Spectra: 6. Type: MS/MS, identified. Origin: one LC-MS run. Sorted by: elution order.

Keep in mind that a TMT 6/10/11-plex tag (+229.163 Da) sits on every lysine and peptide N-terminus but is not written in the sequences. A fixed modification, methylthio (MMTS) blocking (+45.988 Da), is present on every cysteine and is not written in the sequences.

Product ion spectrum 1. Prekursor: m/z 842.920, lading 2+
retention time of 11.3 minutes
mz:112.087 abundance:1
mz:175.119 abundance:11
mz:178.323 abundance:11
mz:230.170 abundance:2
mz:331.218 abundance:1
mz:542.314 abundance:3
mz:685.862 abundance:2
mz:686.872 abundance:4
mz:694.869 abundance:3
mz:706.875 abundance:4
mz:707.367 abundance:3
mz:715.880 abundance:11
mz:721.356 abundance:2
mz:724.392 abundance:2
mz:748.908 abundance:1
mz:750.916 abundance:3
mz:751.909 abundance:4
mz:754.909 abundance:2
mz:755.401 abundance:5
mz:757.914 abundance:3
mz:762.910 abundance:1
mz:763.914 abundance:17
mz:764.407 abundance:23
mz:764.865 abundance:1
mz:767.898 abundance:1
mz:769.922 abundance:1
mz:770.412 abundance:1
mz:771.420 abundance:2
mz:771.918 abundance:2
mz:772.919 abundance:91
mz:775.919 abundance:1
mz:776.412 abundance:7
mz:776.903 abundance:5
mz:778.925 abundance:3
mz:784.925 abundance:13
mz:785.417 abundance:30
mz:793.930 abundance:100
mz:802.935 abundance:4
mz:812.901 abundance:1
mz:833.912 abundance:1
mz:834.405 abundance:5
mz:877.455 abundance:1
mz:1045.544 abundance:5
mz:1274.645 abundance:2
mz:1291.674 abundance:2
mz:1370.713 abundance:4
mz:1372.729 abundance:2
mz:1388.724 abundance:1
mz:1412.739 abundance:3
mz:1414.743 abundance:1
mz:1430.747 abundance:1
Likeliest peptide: TSSSERVS[Phospho]PGGRR [0.90]
Explained peaks: 112.09 R-NH3 immonium; 175.12 y1; 230.17 cleaved tag; 331.22 b1; 542.31 y5; 706.88 b12-H3PO4^2+; 721.36 b5; 793.93 p-H3PO4^2+; 833.91 p-H2O^2+; 834.41 p-NH3^2+; 877.46 b6; 1045.54 b8-H3PO4; 1412.74 b12-H3PO4

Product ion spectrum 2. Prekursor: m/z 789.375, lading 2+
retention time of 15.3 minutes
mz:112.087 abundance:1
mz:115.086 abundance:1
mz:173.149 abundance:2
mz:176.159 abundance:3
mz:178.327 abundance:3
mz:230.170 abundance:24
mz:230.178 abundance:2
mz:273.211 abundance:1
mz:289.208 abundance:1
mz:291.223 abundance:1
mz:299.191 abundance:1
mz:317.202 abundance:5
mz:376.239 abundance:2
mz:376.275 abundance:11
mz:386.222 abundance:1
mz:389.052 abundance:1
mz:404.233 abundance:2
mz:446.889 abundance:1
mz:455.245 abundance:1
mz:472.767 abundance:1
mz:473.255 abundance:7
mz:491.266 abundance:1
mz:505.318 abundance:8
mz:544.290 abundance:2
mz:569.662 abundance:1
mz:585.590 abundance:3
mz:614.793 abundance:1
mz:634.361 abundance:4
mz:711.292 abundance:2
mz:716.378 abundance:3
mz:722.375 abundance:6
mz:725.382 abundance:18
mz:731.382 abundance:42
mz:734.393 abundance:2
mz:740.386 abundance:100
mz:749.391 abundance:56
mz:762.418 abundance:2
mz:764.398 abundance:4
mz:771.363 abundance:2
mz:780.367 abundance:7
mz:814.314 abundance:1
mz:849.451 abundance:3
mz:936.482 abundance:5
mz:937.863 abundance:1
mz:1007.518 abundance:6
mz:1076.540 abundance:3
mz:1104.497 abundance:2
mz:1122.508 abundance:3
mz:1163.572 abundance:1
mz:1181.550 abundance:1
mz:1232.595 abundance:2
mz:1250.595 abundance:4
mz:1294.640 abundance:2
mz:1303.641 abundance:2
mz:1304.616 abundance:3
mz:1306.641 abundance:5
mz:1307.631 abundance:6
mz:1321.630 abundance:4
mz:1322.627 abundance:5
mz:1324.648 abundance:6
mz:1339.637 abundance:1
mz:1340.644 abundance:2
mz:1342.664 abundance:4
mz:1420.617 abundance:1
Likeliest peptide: SSS[Phospho]ASSQEEK [0.95]
Explained peaks: 230.17 cleaved tag; 289.21 a1; 317.20 b1; 376.24 a2; 376.28 y1; 386.22 b2-H2O; 404.23 b2; 473.26 b3-H3PO4; 505.32 y2; 544.29 b4-H3PO4; 634.36 y3; 711.29 b5-H2O; 740.39 p-H3PO4^2+; 762.42 y4; 780.37 p-H2O^2+; 849.45 y5; 936.48 y6; 1007.52 y7; 1076.54 y8-H3PO4; 1104.50 b9-H3PO4; 1163.57 y9-H3PO4

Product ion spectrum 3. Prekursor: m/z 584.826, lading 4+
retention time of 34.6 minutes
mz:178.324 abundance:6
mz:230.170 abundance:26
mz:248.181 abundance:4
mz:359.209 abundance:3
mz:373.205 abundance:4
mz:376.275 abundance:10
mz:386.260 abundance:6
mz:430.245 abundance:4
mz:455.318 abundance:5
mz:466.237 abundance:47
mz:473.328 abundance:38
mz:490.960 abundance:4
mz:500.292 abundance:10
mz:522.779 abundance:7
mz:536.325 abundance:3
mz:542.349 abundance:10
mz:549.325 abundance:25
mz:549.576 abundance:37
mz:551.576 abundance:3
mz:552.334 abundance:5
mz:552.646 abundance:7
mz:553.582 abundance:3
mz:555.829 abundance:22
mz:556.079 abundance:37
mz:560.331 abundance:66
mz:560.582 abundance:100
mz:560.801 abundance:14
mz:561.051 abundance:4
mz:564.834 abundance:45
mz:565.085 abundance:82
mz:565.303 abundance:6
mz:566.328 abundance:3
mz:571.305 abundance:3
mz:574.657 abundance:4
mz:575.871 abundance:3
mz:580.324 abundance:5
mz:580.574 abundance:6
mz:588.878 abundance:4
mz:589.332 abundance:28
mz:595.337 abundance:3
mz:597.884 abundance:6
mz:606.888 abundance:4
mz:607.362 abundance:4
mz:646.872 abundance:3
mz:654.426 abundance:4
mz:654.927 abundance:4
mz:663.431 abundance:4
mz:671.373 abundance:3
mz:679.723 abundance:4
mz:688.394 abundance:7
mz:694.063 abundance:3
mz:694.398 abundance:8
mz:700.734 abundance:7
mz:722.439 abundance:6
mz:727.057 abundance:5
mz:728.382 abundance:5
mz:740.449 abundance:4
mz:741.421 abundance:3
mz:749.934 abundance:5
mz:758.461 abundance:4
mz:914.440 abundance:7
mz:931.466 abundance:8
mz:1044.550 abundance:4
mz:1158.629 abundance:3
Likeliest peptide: ERTEADLPKPTS[Phospho]PK [0.95]
Explained peaks: 230.17 cleaved tag; 359.21 b1; 373.21 b4^2+; 376.28 y1; 455.32 y2-H2O; 466.24 b6^2+; 473.33 y2; 500.29 b9^3+; 522.78 b7^2+; 542.35 y3-H3PO4; 560.33 p-H3PO4^4+; 560.58 p-H3PO4^4+ isotope; 566.33 b11^3+; 571.31 b8^2+; 580.32 p-H2O^4+; 580.57 p-NH3^4+; 597.88 y7-H3PO4^2+; 646.87 y7^2+; 654.43 y8-H3PO4^2+; 654.93 y8-H3PO4^2+ isotope; 728.38 b4-NH3; 740.45 y5-H3PO4; 741.42 b9-NH3^2+; 749.93 b9^2+; 914.44 b6-NH3; 931.47 b6; 1044.55 b7

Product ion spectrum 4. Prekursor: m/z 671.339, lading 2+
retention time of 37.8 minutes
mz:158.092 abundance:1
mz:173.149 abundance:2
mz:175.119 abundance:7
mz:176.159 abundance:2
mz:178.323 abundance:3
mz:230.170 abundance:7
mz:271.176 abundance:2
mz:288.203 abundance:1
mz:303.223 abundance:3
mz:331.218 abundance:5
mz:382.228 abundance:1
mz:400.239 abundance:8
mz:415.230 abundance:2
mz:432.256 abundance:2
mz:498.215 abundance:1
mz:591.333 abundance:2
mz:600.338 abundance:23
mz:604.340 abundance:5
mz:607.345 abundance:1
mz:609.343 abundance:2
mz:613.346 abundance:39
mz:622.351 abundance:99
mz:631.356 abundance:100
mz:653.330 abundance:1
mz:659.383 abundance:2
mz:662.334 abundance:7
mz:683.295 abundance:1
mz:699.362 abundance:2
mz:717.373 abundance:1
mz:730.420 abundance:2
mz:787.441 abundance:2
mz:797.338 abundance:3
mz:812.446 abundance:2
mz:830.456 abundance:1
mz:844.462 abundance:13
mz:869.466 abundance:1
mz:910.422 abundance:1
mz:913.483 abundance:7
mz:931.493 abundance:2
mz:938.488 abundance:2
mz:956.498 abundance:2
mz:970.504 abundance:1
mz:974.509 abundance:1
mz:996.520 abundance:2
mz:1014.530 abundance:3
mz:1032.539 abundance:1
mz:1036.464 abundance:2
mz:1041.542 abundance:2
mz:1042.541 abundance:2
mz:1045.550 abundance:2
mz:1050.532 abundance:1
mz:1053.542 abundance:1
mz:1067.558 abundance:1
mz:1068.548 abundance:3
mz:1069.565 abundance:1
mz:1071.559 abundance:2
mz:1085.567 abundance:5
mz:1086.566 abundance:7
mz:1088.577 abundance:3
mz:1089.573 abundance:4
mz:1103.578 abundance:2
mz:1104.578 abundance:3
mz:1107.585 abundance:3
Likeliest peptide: TS[Phospho]GGAGGLGSLR [0.95]
Explained peaks: 158.09 y1-NH3; 175.12 y1; 230.17 cleaved tag; 271.18 y2-NH3; 288.20 y2; 303.22 a1; 331.22 b1; 400.24 b2-H3PO4; 415.23 y4-NH3; 432.26 y4; 498.22 b2; 622.35 p-H3PO4^2+; 659.38 y7; 662.33 p-H2O^2+; 683.30 b5; 699.36 b7-H3PO4; 730.42 y8; 787.44 y9; 797.34 b7; 812.45 b8-H3PO4; 844.46 y10; 869.47 b9-H3PO4; 910.42 b8; 913.48 y11-H3PO4; 956.50 b10-H3PO4; 1036.46 b10-H2O

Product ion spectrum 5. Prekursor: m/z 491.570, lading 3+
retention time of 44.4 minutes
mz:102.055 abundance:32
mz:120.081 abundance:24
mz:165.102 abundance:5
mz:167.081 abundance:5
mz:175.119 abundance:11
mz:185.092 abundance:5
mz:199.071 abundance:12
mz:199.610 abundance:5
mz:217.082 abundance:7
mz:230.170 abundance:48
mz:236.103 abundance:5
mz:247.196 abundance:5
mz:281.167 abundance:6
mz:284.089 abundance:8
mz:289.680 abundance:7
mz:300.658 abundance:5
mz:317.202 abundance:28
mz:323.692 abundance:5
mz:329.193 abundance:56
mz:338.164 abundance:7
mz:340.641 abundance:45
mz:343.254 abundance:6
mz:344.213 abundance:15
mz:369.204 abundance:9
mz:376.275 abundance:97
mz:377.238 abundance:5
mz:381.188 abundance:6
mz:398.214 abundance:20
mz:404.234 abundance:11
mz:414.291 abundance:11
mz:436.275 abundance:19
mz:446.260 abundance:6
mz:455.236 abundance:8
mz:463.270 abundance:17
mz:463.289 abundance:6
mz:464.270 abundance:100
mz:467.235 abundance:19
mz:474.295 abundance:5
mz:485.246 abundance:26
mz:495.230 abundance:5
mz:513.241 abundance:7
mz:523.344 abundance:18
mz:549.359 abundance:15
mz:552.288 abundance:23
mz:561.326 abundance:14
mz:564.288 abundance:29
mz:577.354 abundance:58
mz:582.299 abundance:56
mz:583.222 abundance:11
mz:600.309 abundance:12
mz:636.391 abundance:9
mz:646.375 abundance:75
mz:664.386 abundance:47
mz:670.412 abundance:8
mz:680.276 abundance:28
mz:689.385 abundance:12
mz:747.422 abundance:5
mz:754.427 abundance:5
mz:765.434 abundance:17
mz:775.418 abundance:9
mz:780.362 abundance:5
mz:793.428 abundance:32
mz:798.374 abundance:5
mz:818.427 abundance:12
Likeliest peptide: SFLSEPSS[Phospho]PGR [0.98]
Explained peaks: 102.06 E immonium; 120.08 F immonium; 165.10 y3^2+; 167.08 internal PS-H2O; 175.12 y1; 185.09 internal PS; 199.07 internal SE-H2O; 199.61 y4-H3PO4^2+; 217.08 internal SE; 230.17 cleaved tag; 317.20 b1; 329.19 y3; 340.64 y6^2+; 398.21 y4-H3PO4; 436.28 a2; 446.26 b2-H2O; 464.27 b2; 485.25 y5-H3PO4; 549.36 a3; 577.35 b3; 582.30 y6-H3PO4; 583.22 y5; 636.39 a4; 646.38 b4-H2O; 664.39 b4; 680.28 y6; 765.43 a5; 775.42 b5-H2O; 793.43 b5; 798.37 y8-H3PO4

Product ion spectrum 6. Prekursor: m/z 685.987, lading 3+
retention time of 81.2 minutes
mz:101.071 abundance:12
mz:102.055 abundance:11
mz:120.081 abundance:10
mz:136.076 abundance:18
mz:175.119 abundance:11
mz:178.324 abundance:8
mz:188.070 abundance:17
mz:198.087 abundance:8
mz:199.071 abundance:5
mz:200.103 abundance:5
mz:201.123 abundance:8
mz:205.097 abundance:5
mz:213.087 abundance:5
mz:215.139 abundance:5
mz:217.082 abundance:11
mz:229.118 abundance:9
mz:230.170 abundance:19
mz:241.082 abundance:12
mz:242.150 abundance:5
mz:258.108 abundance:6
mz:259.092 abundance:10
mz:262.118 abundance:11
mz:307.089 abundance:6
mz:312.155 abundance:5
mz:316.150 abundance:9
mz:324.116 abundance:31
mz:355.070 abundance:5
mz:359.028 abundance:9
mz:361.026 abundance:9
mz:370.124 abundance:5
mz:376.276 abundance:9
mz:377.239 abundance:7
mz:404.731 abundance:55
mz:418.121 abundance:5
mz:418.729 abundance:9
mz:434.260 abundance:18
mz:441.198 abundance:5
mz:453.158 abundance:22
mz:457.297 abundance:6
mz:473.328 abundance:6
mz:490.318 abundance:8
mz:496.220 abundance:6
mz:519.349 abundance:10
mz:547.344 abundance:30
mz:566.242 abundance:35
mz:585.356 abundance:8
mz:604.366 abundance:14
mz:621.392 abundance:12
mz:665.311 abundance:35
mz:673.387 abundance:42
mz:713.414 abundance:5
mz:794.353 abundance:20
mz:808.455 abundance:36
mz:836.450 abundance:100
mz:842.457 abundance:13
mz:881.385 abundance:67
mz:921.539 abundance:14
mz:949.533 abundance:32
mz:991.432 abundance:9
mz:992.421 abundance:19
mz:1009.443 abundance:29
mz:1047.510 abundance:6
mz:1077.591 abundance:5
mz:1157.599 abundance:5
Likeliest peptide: FGIGS[Phospho]YLQSEVIECR [0.99]
Explained peaks: 101.07 Q immonium; 102.06 E immonium; 120.08 F immonium; 136.08 Y immonium; 175.12 y1; 199.07 internal SE-H2O; 201.12 internal EV-CO; 217.08 internal SE; 229.12 internal EV; 230.17 cleaved tag; 242.15 internal LQ; 307.09 y2-NH3; 316.15 internal SEV; 324.12 y2; 377.24 b1; 434.26 b2; 441.20 y7^2+; 453.16 y3; 496.22 y8-H2O^2+; 519.35 a3; 547.34 b3; 566.24 y4; 604.37 b4; 665.31 y5; 673.39 b5-H3PO4; 794.35 y6; 836.45 b6-H3PO4; 881.39 y7; 949.53 b7-H3PO4; 991.43 y8-H2O; 992.42 y8-NH3; 1009.44 y8; 1047.51 b7; 1077.59 b8-H3PO4

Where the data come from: The sample material stems from Mus musculus. Recorded for this sample: strain: C57BL/6J; material: quadriceps muscle; extract: TiO2 phosphopeptide enrichment (acetyl-lysine flow-through); sex: female; mixed groups: young, aged, aged + Corylin, pooled reference. Digest: trypsin. These spectra were measured on Orbitrap Fusion Lumos.